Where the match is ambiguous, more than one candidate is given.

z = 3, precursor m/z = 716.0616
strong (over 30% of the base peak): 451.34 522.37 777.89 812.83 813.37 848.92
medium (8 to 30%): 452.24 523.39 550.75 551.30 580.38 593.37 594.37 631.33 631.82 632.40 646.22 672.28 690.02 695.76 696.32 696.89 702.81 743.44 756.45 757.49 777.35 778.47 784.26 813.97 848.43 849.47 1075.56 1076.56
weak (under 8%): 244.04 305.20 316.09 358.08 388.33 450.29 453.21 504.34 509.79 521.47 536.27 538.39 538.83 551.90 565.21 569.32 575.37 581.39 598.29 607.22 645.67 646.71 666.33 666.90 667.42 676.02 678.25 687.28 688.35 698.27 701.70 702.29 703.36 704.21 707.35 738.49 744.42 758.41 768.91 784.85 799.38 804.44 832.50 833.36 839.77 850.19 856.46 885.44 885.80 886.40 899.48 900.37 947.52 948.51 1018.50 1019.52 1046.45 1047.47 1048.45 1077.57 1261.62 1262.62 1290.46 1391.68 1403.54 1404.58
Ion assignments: y(1) = 451.34 | y(2) = 522.37 | y(3) = 593.37 | y(4) = 756.45 | y(5) = 885.44 | b(5) = 832.50 | b(6) = 947.52 | b(7) = 1018.50 | b(7)²⁺ = 509.79 | b(8) = 1075.56 | b(8)²⁺ = 538.39 | b(9) = 1261.62 | b(9)²⁺ = 631.82 | b(10)²⁺ = 696.32 | b(11)²⁺ = 777.89 | b(12)²⁺ = 813.37 | b(13)²⁺ = 848.92 | y(2)-H2O = 504.34 | y(3)-H2O = 575.37 | y(4)-H2O = 738.49 | y(1) iso1 = 452.24 | y(2) iso1 = 523.39 | y(3) iso1 = 594.37 | y(4) iso1 = 757.49 | b(5) iso1 = 833.36 | b(6) iso1 = 948.51 | b(8) iso1 = 1076.56
Possible peptides:
1. [+304.2071]-VSEVLDAGWEYAAK[+304.2071] (confidence 99%)
Calculated monoisotopic mass: 2145.1603 Da
Mass error: +1.2 ppm
Intensity explained: 56%
Bond coverage: 9 of 13
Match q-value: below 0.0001
From protein: Probable dual-specificity RNA methyltransferase RlmN (rlmN, A0A291QH92)
Measured neutral mass: 2145.163 Da

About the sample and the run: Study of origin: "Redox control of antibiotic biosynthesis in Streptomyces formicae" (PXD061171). The sample derives from Streptomyces formicae. The peptides come from proteins digested with trypsin. Instrument: Orbitrap Eclipse (fragmentation by CID). Low-resolution MS/MS; allow 0.5 m/z on fragment masses.